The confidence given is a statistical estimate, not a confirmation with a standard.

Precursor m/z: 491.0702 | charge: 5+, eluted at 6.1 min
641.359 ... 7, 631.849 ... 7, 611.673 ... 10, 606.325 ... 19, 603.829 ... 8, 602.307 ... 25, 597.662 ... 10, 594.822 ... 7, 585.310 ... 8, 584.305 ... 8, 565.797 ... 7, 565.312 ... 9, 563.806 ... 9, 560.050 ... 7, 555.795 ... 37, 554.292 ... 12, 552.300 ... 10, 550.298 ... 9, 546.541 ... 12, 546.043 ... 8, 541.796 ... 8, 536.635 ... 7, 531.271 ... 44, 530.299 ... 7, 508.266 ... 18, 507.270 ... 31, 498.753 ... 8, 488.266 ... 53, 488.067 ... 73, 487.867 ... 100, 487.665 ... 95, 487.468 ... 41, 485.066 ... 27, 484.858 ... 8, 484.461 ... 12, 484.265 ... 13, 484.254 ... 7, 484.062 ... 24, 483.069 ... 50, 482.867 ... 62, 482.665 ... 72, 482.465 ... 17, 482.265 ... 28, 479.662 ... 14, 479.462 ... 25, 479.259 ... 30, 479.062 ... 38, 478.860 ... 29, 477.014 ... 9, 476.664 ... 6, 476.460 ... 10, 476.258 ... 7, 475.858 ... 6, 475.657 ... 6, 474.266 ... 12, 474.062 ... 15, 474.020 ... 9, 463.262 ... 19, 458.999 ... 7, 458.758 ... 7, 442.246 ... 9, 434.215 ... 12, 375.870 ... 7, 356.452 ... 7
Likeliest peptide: PRGSRSRTSRVTPPASRAPQMR
ID confidence: probable
Next best: none in contention
Molecular formula: C99H175N41O30S
Explained intensity: 44%
Backbone bonds with an ion: 9 of 21
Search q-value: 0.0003
Species: Mus musculus
Measured neutral mass: 2450.315 Da
Residues the ladder does not order: P1-S6, T8-V11, P14-S16, Q20-R22
Ions assigned: {"434.22": "y3", "484.27": "b9-H2O 2+", "487.47": "precursor-H2O 5+", "487.67": "precursor-NH3 5+", "487.87": "precursor-NH3 5+ 13C", "488.07": "precursor-NH3 5+ 13C2", "488.27": "precursor-NH3 5+ 13C3", "498.75": "y9-NH3 2+", "507.27": "y9 2+", "531.27": "y4", "552.30": "y15 3+", "555.80": "y10 2+", "565.31": "b16 3+", "602.31": "y5", "606.33": "y11 2+", "641.36": "b6"}

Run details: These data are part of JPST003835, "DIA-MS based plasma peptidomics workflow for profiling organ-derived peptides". Sample from Mus musculus. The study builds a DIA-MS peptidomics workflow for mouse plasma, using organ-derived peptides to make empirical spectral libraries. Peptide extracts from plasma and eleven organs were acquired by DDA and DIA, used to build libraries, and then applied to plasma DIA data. Sample details: material: kidney; extract: endogenous peptide extract. No enzymatic digestion preceded the measurement of these peptides. Which instrument? timsTOF HT.